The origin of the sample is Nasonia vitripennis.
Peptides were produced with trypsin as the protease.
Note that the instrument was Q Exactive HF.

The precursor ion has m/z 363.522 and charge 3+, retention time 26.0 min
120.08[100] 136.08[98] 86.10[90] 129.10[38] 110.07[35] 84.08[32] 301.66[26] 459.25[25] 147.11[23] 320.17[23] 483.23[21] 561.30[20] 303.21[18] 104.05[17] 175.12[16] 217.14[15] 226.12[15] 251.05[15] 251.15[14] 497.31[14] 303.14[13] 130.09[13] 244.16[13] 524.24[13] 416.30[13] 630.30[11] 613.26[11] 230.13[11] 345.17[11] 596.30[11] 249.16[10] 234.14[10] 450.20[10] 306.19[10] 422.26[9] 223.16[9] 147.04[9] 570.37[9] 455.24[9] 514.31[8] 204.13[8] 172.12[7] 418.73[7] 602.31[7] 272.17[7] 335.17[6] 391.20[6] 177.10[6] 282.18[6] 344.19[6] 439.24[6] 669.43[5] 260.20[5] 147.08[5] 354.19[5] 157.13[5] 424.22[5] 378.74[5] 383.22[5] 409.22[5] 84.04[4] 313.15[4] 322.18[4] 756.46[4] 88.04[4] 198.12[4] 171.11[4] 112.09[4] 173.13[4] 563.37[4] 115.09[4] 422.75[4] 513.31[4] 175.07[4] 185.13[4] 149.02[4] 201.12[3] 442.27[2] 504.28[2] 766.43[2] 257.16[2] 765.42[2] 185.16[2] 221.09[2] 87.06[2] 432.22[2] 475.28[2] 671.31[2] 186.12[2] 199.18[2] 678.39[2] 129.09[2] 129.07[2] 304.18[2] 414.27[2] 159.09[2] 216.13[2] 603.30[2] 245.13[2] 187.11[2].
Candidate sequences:
#1 YRYFPQSK (prob. 0.99)
Modifications: none
Formula: C52H73N13O13
Monoisotopic mass: 1087.5451 Da
Intensity explained: 43%
Backbone bonds with an ion: 5 of 7
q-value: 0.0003
Protein match: Glutamate decarboxylase (A0A7M7G2G6)
Peaks accounted for: imm(Q-NH3) 84.04, imm(K-NH3) 84.08, imm(R-NH3) 112.09, imm(F) 120.08, y1-H2O 129.10, y1-NH3 130.09, imm(Y) 136.08, y1 147.11, y2-H2O 216.13, y4^2+ 230.13, y2 234.14, b2-NH3 303.14, int. PQS 313.15, b2 320.17, y3-H2O 344.19, y3-NH3 345.17, a3 455.24, y4 459.25, b3 483.23, a4 602.31, b4 630.30
Another precursor seems to contribute: HLASDFIKR [z=3] - y1 175.12, b2 251.15, y2 303.21, b4 409.22, y3 416.30, b5 524.24, y4 563.37, b6 671.31